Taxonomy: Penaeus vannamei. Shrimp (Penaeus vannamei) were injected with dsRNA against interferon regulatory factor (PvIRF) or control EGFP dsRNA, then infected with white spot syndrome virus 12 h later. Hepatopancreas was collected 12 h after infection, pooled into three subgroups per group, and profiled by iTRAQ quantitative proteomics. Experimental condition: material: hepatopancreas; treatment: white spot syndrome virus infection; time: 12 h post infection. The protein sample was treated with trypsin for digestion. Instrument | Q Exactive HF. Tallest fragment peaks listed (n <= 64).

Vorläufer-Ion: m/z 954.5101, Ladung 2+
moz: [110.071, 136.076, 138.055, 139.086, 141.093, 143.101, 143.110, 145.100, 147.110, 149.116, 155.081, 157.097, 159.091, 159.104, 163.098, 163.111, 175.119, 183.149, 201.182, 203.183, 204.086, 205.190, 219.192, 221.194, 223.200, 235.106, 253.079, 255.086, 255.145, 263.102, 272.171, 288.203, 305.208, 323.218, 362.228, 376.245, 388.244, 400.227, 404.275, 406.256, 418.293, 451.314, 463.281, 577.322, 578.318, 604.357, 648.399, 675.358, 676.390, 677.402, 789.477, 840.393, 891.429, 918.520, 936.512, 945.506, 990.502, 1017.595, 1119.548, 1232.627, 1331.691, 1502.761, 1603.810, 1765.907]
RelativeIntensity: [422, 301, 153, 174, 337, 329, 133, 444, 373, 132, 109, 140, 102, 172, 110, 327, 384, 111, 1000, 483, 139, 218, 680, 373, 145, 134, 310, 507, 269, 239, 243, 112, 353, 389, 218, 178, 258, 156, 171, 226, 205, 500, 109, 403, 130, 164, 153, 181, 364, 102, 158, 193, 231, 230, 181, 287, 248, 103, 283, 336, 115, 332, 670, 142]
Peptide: [iTRAQ8plex]-TGNVIEVSEQFGAPR
How sure: 99%
Mods: an iTRAQ 8-plex tag on the N-terminus
Explained intensity: 29%
Backbone bonds with an ion: 11 of 14
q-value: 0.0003
Source protein: Echinoderm microtubule-associated protein-like 1 (C7M84_007343, A0A3R7QC40)
Observed mass: 1907.006 Da
Assigned peaks:
175.119: y1
255.145: y2-NH3
272.171: y2
400.227: y4
406.256: b1
463.281: b2
577.322: b3
648.399: a4
675.358: y6
676.390: b4
789.477: b5
891.429: y8
918.520: b6
945.506: parent-H2O(2+)
990.502: y9
1017.595: b7
1119.548: y10
1232.627: y11
1331.691: y12
1502.761: y14